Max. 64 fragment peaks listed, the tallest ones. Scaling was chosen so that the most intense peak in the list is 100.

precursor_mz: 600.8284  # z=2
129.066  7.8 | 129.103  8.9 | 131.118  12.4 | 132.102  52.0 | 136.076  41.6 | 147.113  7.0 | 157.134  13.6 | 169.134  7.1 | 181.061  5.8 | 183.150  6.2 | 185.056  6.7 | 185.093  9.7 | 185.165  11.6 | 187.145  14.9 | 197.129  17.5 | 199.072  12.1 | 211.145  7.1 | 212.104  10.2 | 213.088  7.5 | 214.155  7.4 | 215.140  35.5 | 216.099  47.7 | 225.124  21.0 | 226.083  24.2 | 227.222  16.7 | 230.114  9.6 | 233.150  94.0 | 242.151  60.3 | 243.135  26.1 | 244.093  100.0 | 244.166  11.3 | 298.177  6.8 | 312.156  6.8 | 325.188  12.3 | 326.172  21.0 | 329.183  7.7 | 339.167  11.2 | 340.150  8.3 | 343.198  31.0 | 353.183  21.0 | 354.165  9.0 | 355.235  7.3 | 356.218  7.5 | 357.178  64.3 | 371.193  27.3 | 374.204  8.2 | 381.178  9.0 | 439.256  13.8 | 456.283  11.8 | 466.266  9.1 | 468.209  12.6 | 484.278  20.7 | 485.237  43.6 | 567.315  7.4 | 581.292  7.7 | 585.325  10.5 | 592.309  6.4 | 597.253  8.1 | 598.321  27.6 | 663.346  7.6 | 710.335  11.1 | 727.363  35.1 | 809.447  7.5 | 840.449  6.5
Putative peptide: NELQIELQTL - 0.99
Mods: none | Theoretical neutral mass: 1199.6398 Da | Specificity: one end was not made by the enzyme
Ion assignments:
129.066  7.8 <none> | 129.103  8.9 <none> | 131.118  12.4 <none> | 132.102  52.0 <y(1)> | 136.076  41.6 <none> | 147.113  7.0 <none> | 157.134  13.6 <none> | 169.134  7.1 <none> | 181.061  5.8 <none> | 183.150  6.2 <none> | 185.056  6.7 <none> | 185.093  9.7 <none> | 185.165  11.6 <none> | 187.145  14.9 <none> | 197.129  17.5 <none> | 199.072  12.1 <none> | 211.145  7.1 <none> | 212.104  10.2 <internal QT-H2O> | 213.088  7.5 <none> | 214.155  7.4 <internal LQ-CO> | 215.140  35.5 <y(2)-H2O> | 216.099  47.7 <a(2)> | 225.124  21.0 <internal EL-H2O> | 226.083  24.2 <b(2)-H2O> | 227.222  16.7 <none> | 230.114  9.6 <internal QT> | 233.150  94.0 <y(2)> | 242.151  60.3 <internal LQ> | 243.135  26.1 <internal EL> | 244.093  100.0 <b(2)> | 244.166  11.3 <none> | 298.177  6.8 <none> | 312.156  6.8 <none> | 325.188  12.3 <none> | 326.172  21.0 <none> | 329.183  7.7 <a(3)> | 339.167  11.2 <b(3)-H2O> | 340.150  8.3 <b(3)-NH3> | 343.198  31.0 <y(3)-H2O> | 353.183  21.0 <internal ELQ-H2O> | 354.165  9.0 <none> | 355.235  7.3 <internal LQI> | 356.218  7.5 <internal IEL> | 357.178  64.3 <b(3)> | 371.193  27.3 <internal ELQ> | 374.204  8.2 <none> | 381.178  9.0 <none> | 439.256  13.8 <none> | 456.283  11.8 <y(4)-H2O> | 466.266  9.1 <none> | 468.209  12.6 <b(4)-NH3> | 484.278  20.7 <internal ELQI> | 485.237  43.6 <b(4)> | 567.315  7.4 <none> | 581.292  7.7 <b(5)-NH3> | 585.325  10.5 <y(5)-H2O> | 592.309  6.4 <none> | 597.253  8.1 <none> | 598.321  27.6 <b(5)> | 663.346  7.6 <none> | 710.335  11.1 <b(6)-NH3> | 727.363  35.1 <b(6)> | 809.447  7.5 <none> | 840.449  6.5 <b(7)>

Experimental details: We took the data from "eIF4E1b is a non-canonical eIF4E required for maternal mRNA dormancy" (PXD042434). Sample: Danio rerio. The sample was digested using trypsin. The spectra were recorded with HCD fragmentation.